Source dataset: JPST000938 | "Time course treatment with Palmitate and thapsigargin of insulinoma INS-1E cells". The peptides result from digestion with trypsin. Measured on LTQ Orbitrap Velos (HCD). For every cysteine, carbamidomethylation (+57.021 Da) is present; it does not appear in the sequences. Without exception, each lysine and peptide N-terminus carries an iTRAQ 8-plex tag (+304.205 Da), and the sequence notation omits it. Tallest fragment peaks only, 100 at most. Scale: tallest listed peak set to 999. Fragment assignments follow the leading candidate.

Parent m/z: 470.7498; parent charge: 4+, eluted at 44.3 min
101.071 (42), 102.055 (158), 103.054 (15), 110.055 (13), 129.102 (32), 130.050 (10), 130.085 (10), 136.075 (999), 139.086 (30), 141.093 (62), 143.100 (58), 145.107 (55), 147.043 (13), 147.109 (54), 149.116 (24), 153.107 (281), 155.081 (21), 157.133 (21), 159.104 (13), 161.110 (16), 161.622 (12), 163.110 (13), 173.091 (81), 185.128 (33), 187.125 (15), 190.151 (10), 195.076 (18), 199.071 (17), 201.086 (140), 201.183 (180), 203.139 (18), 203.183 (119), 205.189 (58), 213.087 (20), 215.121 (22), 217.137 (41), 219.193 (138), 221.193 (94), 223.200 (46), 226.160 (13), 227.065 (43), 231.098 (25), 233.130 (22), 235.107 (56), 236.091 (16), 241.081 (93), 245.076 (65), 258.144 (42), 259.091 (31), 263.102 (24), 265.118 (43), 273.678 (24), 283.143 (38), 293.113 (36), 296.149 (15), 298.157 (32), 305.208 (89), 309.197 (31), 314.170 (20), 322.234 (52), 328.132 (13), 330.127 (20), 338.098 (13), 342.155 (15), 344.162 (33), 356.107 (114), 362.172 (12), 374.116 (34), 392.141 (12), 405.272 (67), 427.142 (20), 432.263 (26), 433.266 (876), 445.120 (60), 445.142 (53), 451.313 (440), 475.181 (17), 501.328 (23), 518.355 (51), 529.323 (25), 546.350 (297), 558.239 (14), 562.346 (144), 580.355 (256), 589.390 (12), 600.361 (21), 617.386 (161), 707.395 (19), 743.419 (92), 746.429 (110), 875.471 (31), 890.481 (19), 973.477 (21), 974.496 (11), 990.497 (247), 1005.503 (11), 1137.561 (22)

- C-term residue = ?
  Lysine (K).

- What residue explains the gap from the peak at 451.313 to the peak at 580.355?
  The gap comes to 129.042. The residue that fits is glutamate (E), residue mass 129.043.

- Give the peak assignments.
  y1 +K at 451.31, y1^2 at 226.16, y2 +E at 580.36, y3 +Y at 743.42, y4 +F at 890.48, y5 +D at 1005.50, b1 +Q at 433.27, b2 +I at 546.35, b3 +A at 617.39, b4 +E at 746.43, b5 +E at 875.47, b6 +D at 990.50, b7 +F at 1137.56, y2-H2O at 562.35, b2-NH3 at 529.32, b3-NH3 at 600.36, b6-NH3 at 973.48, a1 at 405.27, a2 at 518.36, a3 at 589.39, IA-CO internal at 157.13, AE-CO internal at 173.09, IA internal at 185.13, AE internal at 201.09, ED-H2O internal at 227.07, EE-CO internal at 231.10, DF-CO internal at 235.11, EE-H2O internal at 241.08, ED internal at 245.08, EE internal at 259.09, DF internal at 263.10, YE-CO internal at 265.12, YE internal at 293.11, IAE internal at 314.17, AEE internal at 330.13, EED-H2O internal at 356.11, EED internal at 374.12, EDF internal at 392.14, imm(Q) at 101.07, imm(E) at 102.06, imm(Y) at 136.08, intact tag at 305.21, b6-NH3 13C at 974.50

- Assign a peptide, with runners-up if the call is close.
  QIAEEDFYEK
Estimated confidence: high
Competing matches: none

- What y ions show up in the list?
  y1, y2, y3, y4 and y5.